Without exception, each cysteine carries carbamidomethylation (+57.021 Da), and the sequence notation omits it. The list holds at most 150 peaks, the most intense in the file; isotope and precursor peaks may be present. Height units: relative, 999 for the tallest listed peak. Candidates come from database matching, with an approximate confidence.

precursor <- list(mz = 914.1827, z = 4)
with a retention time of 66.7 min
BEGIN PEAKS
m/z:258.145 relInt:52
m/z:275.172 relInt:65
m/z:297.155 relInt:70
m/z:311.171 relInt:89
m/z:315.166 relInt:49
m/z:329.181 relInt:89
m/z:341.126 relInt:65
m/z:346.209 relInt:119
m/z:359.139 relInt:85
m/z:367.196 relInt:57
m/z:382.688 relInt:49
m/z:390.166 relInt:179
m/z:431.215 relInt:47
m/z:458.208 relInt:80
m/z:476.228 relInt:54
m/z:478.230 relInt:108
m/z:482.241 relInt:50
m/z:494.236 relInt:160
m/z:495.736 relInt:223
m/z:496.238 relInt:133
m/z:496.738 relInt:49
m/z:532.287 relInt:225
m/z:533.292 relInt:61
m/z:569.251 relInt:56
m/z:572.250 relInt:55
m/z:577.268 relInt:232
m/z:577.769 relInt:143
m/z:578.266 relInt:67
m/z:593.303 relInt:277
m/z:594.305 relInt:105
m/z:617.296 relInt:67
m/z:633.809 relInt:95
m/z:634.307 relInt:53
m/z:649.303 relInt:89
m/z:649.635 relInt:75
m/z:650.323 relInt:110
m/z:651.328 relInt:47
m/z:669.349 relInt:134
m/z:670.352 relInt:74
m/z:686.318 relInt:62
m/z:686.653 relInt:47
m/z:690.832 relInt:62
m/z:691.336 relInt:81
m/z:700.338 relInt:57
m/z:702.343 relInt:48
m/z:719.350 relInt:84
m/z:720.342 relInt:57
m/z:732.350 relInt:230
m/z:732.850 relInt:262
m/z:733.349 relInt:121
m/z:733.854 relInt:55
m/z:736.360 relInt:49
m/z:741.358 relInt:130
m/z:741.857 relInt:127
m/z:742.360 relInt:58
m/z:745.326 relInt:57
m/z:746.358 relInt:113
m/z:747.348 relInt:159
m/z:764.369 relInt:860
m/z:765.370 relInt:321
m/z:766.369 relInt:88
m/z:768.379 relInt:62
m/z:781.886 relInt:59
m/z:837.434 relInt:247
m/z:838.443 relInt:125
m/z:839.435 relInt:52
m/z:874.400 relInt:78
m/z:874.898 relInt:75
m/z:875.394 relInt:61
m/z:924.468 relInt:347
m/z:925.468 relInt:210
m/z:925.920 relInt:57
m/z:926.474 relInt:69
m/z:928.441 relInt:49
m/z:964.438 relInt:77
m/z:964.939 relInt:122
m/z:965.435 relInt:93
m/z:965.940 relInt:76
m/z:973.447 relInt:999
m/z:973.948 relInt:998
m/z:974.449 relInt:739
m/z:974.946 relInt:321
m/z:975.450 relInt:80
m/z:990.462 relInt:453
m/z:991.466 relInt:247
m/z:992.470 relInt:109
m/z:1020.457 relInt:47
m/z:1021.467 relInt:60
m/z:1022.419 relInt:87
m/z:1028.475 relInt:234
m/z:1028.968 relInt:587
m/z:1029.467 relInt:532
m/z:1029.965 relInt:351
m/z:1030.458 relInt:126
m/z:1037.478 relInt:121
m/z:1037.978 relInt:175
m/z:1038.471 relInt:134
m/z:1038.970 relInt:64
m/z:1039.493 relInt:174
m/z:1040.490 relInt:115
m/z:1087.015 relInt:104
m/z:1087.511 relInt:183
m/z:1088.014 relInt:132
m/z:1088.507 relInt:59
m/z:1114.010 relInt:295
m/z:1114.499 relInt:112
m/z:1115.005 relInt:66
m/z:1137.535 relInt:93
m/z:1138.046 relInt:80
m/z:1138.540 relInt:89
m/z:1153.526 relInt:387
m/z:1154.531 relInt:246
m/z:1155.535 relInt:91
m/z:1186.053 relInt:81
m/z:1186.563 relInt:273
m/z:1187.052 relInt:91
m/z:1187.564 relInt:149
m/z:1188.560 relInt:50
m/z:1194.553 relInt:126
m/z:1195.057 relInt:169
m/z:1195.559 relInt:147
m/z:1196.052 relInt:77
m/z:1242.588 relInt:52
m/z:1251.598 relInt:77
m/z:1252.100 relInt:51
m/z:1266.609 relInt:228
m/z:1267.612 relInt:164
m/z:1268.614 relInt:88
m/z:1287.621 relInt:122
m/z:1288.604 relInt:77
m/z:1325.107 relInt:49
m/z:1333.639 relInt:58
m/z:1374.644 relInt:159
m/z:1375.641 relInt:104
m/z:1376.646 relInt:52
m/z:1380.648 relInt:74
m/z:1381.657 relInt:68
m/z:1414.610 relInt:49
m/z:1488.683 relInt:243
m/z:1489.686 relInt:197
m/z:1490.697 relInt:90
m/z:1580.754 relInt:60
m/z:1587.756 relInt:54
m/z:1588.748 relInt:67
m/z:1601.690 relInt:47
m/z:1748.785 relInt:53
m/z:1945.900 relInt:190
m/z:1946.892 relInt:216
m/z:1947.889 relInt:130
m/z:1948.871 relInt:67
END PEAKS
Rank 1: PHSTAVGNPEYLNTVQPTCVNSTFDSPAHWAQK [0.99]
Modifications: only the fixed ones
Formula: C160H237N45O52S
Theoretical neutral mass: 3652.7005 Da
Precursor mass error: +0.3 ppm
Neutral mass: 3652.702 Da
Stretches of unproven order: P1-A5, P17-T18, P27-A28, Q32-K33
Ions assigned:
275.172	y2
346.209	y3
532.287	y4
669.349	y5
837.434	y7
924.468	y8
1039.493	y9
1186.563	y10
1287.621	y11
1374.644	y12
1488.683	y13
1587.756	y14
874.400	y15 2+
1945.900	y17
973.447	y17 2+
649.303	y17 3+
1037.478	y18 2+
1087.015	y19 2+
1137.535	y20 2+
1194.553	y21 2+
494.236	b5
593.303	b6
297.155	b6 2+
650.323	b7
764.369	b8
382.688	b8 2+
431.215	b9 2+
990.462	b10
495.736	b10 2+
1153.526	b11
577.268	b11 2+
1266.609	b12
633.809	b12 2+
1380.648	b13
690.832	b13 2+
741.358	b14 2+
258.145	y2-NH3
329.181	y3-NH3
964.438	y17-H2O 2+
964.939	y17-NH3 2+
1028.475	y18-H2O 2+
1028.968	y18-NH3 2+
1186.053	y21-NH3 2+
1242.588	y22-NH3 2+
476.228	b5-H2O
746.358	b8-H2O
747.348	b8-NH3
732.350	b14-H2O 2+
781.886	b15-H2O 2+
315.166	internal NTV
341.126	internal PTC-H2O
359.139	internal PTC
390.166	internal PEY
458.208	internal PTCV
572.250	internal PTCVN
617.296	internal PEYLN
691.336	internal PAHWAQ
496.238	b10 2+ iso1
496.738	b10 2+ iso2
533.292	y4 iso1
577.769	b11 2+ iso1
578.266	b11 2+ iso2
594.305	b6 iso1
634.307	b12 2+ iso1
649.635	y17 3+ iso1
651.328	b7 iso1
670.352	y5 iso1
732.850	b14-H2O 2+ iso1
733.349	b14-H2O 2+ iso2
733.854	b14-H2O 2+ iso3
741.857	b14 2+ iso1
742.360	b14 2+ iso2
765.370	b8 iso1
766.369	b8 iso2
838.443	y7 iso1
874.898	y15 2+ iso1
875.394	y15 2+ iso2
925.468	y8 iso1
926.474	y8 iso2
965.435	y17-NH3 2+ iso1
965.940	y17-NH3 2+ iso2
973.948	y17 2+ iso1
974.449	y17 2+ iso2
974.946	y17 2+ iso3
991.466	b10 iso1
992.470	b10 iso2
1029.467	y18-NH3 2+ iso1
1029.965	y18-NH3 2+ iso2
1030.458	y18-NH3 2+ iso3
1037.978	y18 2+ iso1
1038.471	y18 2+ iso2
1038.970	y18 2+ iso3
1040.490	y9 iso1
1087.511	y19 2+ iso1
1088.014	y19 2+ iso2
1088.507	y19 2+ iso3
1138.046	y20 2+ iso1
1138.540	y20 2+ iso2
1154.531	b11 iso1
1155.535	b11 iso2
1187.564	y10 iso1
1188.560	y10 iso2
1195.057	y21 2+ iso1
1195.559	y21 2+ iso2
1196.052	y21 2+ iso3
1267.612	b12 iso1
1268.614	b12 iso2
1375.641	y12 iso1
1376.646	y12 iso2
1381.657	b13 iso1
1489.686	y13 iso1
1490.697	y13 iso2
1588.748	y14 iso1
1946.892	y17 iso1
1947.889	y17 iso2

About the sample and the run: Derived from Homo sapiens. Sample details: material: cells; genotype: EGFR T1041A; treatment: EGF; extract: EGFR immunoprecipitate; method: AP-MS, Q Exactive. These are HCD spectra.